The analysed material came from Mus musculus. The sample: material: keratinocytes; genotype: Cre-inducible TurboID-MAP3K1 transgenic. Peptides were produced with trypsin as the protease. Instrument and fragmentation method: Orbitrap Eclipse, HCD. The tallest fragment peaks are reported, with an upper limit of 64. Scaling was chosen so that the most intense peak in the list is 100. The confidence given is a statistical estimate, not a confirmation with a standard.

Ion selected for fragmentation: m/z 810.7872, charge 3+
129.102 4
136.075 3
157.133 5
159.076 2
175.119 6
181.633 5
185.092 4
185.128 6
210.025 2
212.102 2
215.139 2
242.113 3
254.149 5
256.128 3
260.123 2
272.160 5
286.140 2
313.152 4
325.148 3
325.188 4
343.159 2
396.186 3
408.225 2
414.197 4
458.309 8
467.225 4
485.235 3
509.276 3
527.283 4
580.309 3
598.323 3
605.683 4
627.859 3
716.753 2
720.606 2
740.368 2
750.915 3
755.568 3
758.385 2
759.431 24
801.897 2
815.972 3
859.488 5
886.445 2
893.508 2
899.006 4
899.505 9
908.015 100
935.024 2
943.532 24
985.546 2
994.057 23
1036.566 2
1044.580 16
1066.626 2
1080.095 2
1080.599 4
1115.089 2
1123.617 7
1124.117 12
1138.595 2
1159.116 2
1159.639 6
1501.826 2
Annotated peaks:
y1+ +R	175.119
y4+ +VAL	458.309
y14++	759.431
y15++ +I	815.972
y16++ +S	859.488
y17++ +P	908.015
y18++ +A	943.532
y19++ +T	994.057
y20++ +T	1044.580
y21++ +A	1080.095
y22++ +S	1123.617
b2+ +IA	185.128
b3+ +S	272.160
b21++	1036.566
y14-NH3++	750.915
y17-H2O++	899.006
y17-NH3++	899.505
y18-NH3++	935.024
y19-NH3++	985.546
b3-H2O+	254.149
b4-H2O+	325.188
b6-H2O+	527.283
b7-H2O+	598.323
a2+	157.133
internal AS	159.076
internal PS	185.092
internal SPG	242.113
internal APS	256.128
internal SAT	260.123
internal DVA	286.140
y21++ M+1	1080.599
y22++ M+1	1124.117
Candidates, best first:
  IASATTAPSIPSHLSPGLRDVALR: 0.99
Mods: none
Theoretical neutral mass: 2429.3391 Da
Mass error: +0.3 ppm
Cleavages seen: 12 of 23
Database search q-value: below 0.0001